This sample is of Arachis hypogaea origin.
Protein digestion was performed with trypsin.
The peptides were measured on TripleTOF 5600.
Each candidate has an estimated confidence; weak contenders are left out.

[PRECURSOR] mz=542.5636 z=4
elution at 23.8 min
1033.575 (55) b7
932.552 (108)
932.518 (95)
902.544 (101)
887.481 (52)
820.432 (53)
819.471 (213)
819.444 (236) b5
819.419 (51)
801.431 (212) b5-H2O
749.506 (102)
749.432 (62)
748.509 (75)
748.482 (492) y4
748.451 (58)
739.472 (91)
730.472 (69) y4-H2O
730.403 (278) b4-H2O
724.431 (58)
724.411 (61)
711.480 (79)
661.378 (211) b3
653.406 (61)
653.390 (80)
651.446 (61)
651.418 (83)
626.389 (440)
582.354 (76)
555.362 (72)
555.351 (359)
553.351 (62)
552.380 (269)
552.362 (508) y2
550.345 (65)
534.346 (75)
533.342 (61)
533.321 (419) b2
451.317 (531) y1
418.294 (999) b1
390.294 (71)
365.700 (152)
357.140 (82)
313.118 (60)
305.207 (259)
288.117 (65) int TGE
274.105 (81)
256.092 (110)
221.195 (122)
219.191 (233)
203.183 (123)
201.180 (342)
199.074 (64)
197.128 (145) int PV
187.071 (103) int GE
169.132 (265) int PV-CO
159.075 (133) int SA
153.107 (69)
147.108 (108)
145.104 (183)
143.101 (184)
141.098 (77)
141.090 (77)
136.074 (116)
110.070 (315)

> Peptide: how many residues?
15 residues long.

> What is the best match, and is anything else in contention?
[+304.2054]-IDQSALTGESLPVTK[+304.2054]
Posterior probability: 99%
Lower-ranked matches: none

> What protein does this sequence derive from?
Plasma membrane ATPase (Ahy_B01g057026, A0A445B027), residues 180 to 194; number of other genes with the same peptide: 8.

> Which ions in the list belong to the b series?
b1, b2, b3, b5 and b7.

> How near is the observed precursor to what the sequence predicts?
Compared with the calculated m/z (542.5662), the error amounts to -4.8 ppm.

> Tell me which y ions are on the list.
y1, y2 and y4.